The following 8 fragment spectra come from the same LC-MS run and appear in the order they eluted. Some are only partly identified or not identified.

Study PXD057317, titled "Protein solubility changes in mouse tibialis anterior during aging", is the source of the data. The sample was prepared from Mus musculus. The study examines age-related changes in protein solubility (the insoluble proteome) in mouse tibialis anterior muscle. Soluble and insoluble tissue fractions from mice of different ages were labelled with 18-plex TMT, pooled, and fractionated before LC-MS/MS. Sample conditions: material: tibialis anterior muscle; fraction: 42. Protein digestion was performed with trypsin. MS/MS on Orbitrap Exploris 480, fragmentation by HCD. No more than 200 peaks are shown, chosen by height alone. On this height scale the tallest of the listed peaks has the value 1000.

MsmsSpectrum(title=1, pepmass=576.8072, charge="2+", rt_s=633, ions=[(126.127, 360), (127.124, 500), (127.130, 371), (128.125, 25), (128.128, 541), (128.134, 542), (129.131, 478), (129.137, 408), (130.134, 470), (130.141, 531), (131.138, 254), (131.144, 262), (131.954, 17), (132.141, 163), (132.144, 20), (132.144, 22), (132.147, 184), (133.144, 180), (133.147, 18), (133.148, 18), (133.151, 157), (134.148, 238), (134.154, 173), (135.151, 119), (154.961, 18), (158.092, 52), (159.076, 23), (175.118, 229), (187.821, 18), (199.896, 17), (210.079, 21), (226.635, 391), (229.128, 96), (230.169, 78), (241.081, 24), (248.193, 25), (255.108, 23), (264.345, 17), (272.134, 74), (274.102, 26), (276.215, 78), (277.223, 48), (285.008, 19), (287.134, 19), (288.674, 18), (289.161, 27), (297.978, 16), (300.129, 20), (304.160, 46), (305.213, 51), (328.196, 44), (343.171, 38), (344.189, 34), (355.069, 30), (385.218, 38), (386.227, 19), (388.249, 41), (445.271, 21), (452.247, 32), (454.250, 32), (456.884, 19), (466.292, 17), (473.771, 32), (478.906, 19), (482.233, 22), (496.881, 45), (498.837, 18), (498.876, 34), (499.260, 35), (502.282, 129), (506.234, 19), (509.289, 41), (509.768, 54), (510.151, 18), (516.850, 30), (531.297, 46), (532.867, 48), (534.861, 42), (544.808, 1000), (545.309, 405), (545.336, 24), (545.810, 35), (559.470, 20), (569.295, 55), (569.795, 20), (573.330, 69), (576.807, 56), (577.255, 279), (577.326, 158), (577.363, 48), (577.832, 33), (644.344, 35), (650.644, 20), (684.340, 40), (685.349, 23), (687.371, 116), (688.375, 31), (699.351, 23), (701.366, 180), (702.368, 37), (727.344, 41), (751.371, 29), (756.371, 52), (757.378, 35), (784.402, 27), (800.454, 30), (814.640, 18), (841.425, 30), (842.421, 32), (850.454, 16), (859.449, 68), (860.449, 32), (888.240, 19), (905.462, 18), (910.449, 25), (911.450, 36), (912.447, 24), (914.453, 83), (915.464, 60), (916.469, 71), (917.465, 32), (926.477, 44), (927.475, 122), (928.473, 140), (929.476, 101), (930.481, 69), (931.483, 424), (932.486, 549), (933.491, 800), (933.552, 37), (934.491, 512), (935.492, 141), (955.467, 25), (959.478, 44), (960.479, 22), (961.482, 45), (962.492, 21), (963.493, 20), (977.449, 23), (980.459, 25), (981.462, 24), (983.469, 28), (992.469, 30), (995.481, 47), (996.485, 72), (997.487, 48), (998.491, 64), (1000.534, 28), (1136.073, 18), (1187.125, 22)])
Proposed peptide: (+304.21)-M(+15.99)GQNLNR 0.90
Chemical formula: C40[13C]7H82N14[15N]2O15S
Precursor mass error: -3.8 ppm
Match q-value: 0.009
Measured neutral mass: 1151.600 Da
Peaks accounted for:
  126.127 tag reporter
  127.124 tag reporter
  127.130 tag reporter
  128.125 tag reporter
  128.128 tag reporter
  128.134 tag reporter
  129.131 tag reporter
  129.137 tag reporter
  130.134 tag reporter
  130.141 tag reporter
  131.138 tag reporter
  131.144 tag reporter
  132.141 tag reporter
  132.144 tag reporter
  132.144 tag reporter
  132.147 tag reporter
  133.144 tag reporter
  133.147 tag reporter
  133.148 tag reporter
  133.151 tag reporter
  134.148 tag reporter
  134.154 tag reporter
  135.151 tag reporter
  158.092 y1-17
  175.118 y1
  272.134 y2-17
  289.161 y2
  305.213 cleaved tag
  385.218 y3-17
  386.227 y3-17 iso1
  445.271 b2-64
  452.247 b1
  499.260 y4-17
  544.808 precursor-64^2
  545.309 precursor-64^2 iso1
  545.810 precursor-64^2 iso2
  573.330 b3-64
  576.807 precursor^2
  644.344 y5
  684.340 y6-17
  685.349 y6-17 iso1
  687.371 b4-64
  688.375 b4-64 iso1
  701.366 y6
  702.368 y6 iso1
  751.371 b4
  800.454 b5-64

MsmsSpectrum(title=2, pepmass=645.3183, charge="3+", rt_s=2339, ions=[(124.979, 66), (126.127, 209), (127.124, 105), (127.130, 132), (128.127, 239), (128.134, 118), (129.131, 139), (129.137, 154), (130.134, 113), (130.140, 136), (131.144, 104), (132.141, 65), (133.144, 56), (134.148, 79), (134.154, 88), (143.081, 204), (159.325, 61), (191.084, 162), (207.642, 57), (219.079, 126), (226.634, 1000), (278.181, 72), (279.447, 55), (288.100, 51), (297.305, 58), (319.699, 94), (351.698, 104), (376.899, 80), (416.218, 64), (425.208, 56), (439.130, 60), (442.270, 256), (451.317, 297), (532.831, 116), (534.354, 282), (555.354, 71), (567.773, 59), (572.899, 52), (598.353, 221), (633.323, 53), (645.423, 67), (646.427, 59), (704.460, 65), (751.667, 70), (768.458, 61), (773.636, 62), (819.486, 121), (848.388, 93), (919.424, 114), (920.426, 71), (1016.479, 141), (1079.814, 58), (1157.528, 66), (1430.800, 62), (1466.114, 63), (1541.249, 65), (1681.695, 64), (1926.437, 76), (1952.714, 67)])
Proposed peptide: (+304.21)-HLM(+15.99)ESPANEMTPTR 0.90
Chemical formula: C74[13C]7H133N21[15N]2O27S2
Precursor mass error: -1.4 ppm
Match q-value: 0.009
Measured neutral mass: 1932.933 Da
Peaks accounted for:
  126.127 tag reporter
  127.124 tag reporter
  127.130 tag reporter
  128.127 tag reporter
  128.134 tag reporter
  129.131 tag reporter
  129.137 tag reporter
  130.134 tag reporter
  130.140 tag reporter
  131.144 tag reporter
  132.141 tag reporter
  133.144 tag reporter
  134.148 tag reporter
  134.154 tag reporter
  278.181 b2^2
  351.698 b3^2
  416.218 b4^2
  442.270 b1
  555.354 b2
  848.388 y7
  919.424 y8
  920.426 y8 iso1
  1016.479 y9

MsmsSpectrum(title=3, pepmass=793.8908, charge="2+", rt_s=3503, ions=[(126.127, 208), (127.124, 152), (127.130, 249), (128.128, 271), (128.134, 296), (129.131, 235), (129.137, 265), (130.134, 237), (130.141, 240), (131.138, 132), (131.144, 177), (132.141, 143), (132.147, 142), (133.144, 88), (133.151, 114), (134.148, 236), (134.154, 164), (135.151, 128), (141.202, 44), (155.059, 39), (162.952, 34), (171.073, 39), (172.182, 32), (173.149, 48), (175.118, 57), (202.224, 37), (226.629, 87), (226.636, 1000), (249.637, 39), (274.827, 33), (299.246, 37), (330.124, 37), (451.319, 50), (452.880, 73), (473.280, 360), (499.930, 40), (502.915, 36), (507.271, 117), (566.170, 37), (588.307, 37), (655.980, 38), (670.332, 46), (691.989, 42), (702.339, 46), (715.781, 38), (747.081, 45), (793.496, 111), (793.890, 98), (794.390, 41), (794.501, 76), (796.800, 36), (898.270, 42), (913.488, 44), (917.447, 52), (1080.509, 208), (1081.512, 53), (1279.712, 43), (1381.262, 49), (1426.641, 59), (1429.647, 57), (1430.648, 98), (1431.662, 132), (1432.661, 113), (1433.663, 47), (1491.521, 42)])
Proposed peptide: (+304.21)-SDYPMTDGQLR 0.90
Chemical formula: C61[13C]7H108N16[15N]2O23S
Precursor mass error: -3.8 ppm
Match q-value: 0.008
Measured neutral mass: 1585.767 Da
Peaks accounted for:
  126.127 tag reporter
  127.124 tag reporter
  127.130 tag reporter
  128.128 tag reporter
  128.134 tag reporter
  129.131 tag reporter
  129.137 tag reporter
  130.134 tag reporter
  130.141 tag reporter
  131.138 tag reporter
  131.144 tag reporter
  132.141 tag reporter
  132.147 tag reporter
  133.144 tag reporter
  133.151 tag reporter
  134.148 tag reporter
  134.154 tag reporter
  135.151 tag reporter
  175.118 y1
  473.280 y4
  507.271 b2
  588.307 y5
  670.332 b3
  793.890 precursor^2
  794.390 precursor^2 iso1
  917.447 y8
  1080.509 y9
  1081.512 y9 iso1

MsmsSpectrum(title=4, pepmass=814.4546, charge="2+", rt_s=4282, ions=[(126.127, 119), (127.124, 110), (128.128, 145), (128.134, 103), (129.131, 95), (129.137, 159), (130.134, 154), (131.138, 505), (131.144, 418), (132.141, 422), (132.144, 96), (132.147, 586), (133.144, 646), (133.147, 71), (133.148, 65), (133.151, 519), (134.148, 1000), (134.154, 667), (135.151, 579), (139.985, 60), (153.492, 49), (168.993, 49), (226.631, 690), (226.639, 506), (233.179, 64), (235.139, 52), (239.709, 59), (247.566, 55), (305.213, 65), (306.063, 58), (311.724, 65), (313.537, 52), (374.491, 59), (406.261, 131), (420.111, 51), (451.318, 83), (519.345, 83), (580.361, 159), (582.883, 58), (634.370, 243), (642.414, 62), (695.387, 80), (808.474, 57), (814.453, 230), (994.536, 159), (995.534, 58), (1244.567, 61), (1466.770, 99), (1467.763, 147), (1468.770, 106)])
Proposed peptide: (+304.21)-TLDGELDEK(+304.21) 0.98
Chemical formula: C58[13C]14H120N12[15N]4O25
Precursor mass error: -0.9 ppm
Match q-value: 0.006
Measured neutral mass: 1626.895 Da
Peaks accounted for:
  126.127 tag reporter
  127.124 tag reporter
  128.128 tag reporter
  128.134 tag reporter
  129.131 tag reporter
  129.137 tag reporter
  130.134 tag reporter
  131.138 tag reporter
  131.144 tag reporter
  132.141 tag reporter
  132.144 tag reporter
  132.147 tag reporter
  133.144 tag reporter
  133.147 tag reporter
  133.148 tag reporter
  133.151 tag reporter
  134.148 tag reporter
  134.154 tag reporter
  135.151 tag reporter
  305.213 cleaved tag
  406.261 b1
  451.318 y1
  519.345 b2
  580.361 y2
  634.370 b3
  695.387 y3
  808.474 y4
  814.453 precursor^2
  994.536 y6
  995.534 y6 iso1

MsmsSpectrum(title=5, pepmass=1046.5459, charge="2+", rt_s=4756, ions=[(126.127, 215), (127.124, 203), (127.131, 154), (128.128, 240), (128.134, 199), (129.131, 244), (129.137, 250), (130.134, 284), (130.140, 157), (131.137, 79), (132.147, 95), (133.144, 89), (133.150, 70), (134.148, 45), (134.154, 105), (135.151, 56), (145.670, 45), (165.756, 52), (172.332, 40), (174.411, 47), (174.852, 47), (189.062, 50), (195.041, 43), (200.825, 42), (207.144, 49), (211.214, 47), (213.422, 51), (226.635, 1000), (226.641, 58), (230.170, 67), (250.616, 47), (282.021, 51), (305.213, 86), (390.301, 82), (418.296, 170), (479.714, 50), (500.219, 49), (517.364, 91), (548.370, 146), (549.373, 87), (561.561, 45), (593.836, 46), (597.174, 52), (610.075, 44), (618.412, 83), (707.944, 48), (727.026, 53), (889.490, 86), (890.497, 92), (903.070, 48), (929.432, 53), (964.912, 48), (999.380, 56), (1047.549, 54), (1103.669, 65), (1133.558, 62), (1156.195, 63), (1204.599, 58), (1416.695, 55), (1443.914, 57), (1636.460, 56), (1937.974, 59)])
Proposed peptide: (+304.21)-LVTPEDDEPDEPK(+304.21) 0.90
Chemical formula: C79[13C]14H148N16[15N]4O33
Precursor mass error: -4.6 ppm
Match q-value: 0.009
Measured neutral mass: 2091.077 Da
Peaks accounted for:
  126.127 tag reporter
  127.124 tag reporter
  127.131 tag reporter
  128.128 tag reporter
  128.134 tag reporter
  129.131 tag reporter
  129.137 tag reporter
  130.134 tag reporter
  130.140 tag reporter
  131.137 tag reporter
  132.147 tag reporter
  133.144 tag reporter
  133.150 tag reporter
  134.148 tag reporter
  134.154 tag reporter
  135.151 tag reporter
  305.213 cleaved tag
  390.301 a1
  418.296 b1
  517.364 b2
  548.370 y2
  549.373 y2 iso1
  618.412 b3
  889.490 y5
  890.497 y5 iso1
  1133.558 y7

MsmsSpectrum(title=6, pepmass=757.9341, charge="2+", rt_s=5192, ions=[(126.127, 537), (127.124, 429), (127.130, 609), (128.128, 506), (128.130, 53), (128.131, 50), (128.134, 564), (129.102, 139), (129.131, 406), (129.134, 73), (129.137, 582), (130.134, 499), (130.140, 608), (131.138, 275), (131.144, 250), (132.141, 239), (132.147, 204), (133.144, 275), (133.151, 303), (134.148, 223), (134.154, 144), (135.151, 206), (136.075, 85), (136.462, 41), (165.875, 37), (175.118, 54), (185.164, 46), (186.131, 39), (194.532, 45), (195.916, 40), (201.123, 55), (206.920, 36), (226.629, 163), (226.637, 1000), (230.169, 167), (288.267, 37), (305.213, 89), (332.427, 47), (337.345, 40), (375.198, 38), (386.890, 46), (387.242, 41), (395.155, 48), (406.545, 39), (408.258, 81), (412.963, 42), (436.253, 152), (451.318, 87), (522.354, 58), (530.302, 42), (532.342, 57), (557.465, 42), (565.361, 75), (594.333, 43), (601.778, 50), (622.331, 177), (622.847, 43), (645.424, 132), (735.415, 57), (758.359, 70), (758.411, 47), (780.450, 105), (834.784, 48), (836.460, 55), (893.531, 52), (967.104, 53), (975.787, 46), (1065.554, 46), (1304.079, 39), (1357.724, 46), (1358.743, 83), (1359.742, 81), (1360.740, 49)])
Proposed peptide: (+304.21)-MWITNGGK(+304.21) 0.95
Chemical formula: C56[13C]14H113N13[15N]4O17S
Precursor mass error: -2.4 ppm
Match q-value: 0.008
Measured neutral mass: 1513.854 Da
Peaks accounted for:
  126.127 tag reporter
  127.124 tag reporter
  127.130 tag reporter
  128.128 tag reporter
  128.130 tag reporter
  128.131 tag reporter
  128.134 tag reporter
  129.131 tag reporter
  129.134 tag reporter
  129.137 tag reporter
  130.134 tag reporter
  130.140 tag reporter
  131.138 tag reporter
  131.144 tag reporter
  132.141 tag reporter
  132.147 tag reporter
  133.144 tag reporter
  133.151 tag reporter
  134.148 tag reporter
  134.154 tag reporter
  135.151 tag reporter
  305.213 cleaved tag
  408.258 a1
  436.253 b1
  451.318 y1
  565.361 y3
  594.333 a2
  622.331 b2
  735.415 b3
  780.450 y5
  836.460 b4
  893.531 y6

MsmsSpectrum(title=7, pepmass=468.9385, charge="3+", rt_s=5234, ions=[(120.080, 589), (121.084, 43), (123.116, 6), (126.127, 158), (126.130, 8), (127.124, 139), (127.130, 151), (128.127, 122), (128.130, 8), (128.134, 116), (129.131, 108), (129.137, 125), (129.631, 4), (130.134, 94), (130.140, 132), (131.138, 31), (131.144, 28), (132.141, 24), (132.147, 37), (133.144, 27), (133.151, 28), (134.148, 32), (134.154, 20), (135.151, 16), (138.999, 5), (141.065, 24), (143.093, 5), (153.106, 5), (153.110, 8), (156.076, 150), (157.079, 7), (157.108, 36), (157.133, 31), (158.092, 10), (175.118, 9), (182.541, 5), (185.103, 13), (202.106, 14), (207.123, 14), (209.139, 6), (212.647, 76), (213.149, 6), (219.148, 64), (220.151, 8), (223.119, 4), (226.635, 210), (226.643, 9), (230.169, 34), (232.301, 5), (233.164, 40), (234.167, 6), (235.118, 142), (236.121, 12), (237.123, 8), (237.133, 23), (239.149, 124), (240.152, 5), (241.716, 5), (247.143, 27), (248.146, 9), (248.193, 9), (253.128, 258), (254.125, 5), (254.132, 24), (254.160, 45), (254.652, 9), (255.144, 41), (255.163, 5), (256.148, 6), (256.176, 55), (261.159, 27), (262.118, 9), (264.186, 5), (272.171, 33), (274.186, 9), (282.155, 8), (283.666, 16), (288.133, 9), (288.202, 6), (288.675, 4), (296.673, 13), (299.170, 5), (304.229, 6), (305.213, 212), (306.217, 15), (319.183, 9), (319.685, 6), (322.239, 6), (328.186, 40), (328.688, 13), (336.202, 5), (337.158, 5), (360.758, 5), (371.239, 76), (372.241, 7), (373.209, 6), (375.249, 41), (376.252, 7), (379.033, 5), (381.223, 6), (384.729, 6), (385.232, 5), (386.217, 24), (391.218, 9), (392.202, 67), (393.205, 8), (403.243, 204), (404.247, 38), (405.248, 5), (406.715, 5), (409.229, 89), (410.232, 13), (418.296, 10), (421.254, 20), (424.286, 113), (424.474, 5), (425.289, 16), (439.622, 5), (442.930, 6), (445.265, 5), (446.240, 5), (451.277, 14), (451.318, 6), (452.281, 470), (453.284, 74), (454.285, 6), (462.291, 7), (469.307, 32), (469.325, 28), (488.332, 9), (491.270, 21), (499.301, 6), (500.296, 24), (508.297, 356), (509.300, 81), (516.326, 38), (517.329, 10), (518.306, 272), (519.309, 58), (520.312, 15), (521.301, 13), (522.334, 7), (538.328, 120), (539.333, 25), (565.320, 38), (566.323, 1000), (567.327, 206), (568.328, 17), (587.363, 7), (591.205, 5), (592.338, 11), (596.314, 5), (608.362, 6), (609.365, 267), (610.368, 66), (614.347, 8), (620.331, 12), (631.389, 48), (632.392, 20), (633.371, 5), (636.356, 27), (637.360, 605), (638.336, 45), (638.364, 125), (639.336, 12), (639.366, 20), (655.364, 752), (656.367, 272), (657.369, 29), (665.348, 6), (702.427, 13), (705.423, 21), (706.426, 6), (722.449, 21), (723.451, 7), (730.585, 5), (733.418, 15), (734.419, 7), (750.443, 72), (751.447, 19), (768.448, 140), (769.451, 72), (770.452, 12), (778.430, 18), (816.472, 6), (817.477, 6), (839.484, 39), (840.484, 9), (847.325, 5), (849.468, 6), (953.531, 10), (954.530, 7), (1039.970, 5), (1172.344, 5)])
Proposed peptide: no confident match
Measured neutral mass: 1403.794 Da

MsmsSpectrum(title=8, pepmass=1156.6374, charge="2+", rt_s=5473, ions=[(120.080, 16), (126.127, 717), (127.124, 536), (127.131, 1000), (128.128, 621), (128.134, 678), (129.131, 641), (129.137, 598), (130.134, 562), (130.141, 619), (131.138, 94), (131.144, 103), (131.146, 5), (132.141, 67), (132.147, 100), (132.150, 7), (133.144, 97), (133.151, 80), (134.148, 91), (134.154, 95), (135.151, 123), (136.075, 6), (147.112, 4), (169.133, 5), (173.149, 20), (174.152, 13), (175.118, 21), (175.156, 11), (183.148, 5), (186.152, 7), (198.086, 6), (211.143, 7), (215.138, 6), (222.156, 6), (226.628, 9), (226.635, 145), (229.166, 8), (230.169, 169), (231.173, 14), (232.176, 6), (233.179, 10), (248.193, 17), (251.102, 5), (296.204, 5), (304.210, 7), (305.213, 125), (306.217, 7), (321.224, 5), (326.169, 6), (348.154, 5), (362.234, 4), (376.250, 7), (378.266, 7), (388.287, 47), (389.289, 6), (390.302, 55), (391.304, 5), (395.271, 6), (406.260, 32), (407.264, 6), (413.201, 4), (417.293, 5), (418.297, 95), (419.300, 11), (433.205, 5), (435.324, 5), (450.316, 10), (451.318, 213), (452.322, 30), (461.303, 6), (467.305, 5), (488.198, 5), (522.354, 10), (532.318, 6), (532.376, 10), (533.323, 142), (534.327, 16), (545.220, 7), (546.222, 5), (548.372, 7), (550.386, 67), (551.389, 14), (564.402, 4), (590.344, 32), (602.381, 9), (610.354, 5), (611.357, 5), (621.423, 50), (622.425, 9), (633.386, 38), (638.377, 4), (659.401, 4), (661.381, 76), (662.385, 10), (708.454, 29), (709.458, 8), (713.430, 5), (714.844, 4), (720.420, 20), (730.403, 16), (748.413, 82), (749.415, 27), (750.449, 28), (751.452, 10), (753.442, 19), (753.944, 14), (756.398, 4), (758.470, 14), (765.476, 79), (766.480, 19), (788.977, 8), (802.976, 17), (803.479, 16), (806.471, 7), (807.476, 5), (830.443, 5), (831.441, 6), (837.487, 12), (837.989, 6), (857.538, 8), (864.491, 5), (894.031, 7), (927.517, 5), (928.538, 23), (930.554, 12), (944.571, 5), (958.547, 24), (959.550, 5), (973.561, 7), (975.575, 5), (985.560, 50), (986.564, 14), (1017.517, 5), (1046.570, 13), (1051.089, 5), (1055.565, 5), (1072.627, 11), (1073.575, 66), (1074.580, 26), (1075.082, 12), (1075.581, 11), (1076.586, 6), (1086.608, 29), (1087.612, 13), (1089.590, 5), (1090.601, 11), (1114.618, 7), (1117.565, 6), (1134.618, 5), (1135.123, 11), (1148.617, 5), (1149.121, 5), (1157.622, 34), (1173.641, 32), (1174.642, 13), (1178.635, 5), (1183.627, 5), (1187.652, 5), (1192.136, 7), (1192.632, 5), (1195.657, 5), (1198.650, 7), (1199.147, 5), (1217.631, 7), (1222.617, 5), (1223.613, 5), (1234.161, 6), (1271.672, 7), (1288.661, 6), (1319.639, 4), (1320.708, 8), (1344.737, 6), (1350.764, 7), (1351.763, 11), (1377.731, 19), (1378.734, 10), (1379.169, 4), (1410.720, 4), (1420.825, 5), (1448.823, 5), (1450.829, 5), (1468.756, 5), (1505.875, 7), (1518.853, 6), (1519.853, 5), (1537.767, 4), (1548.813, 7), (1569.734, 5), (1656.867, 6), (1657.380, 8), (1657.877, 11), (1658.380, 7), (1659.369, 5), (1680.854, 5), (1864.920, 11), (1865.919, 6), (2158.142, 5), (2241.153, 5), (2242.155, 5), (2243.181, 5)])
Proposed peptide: (+304.21)-TPVGFIGLGNMGNPMAK(+304.21) 0.80 / something unlisted 0.20
Measured neutral mass: 2311.260 Da
Peaks accounted for:
  120.080 Imm-F
  126.127 tag reporter
  127.124 tag reporter
  127.131 tag reporter
  128.128 tag reporter
  128.134 tag reporter
  129.131 tag reporter
  129.137 tag reporter
  130.134 tag reporter
  130.141 tag reporter
  131.138 tag reporter
  131.144 tag reporter
  131.146 tag reporter
  132.141 tag reporter
  132.147 tag reporter
  132.150 tag reporter
  133.144 tag reporter
  133.151 tag reporter
  134.148 tag reporter
  134.154 tag reporter
  135.151 tag reporter
  305.213 cleaved tag
  306.217 cleaved tag iso1
  378.266 a1
  406.260 b1
  407.264 b1 iso1
  451.318 y1
  452.322 y1 iso1
  522.354 y2
  602.381 b3
  659.401 b4
  750.449 y4
  751.452 y4 iso1
  806.471 b5
  807.476 b5 iso1
  864.491 y5
  1223.613 y9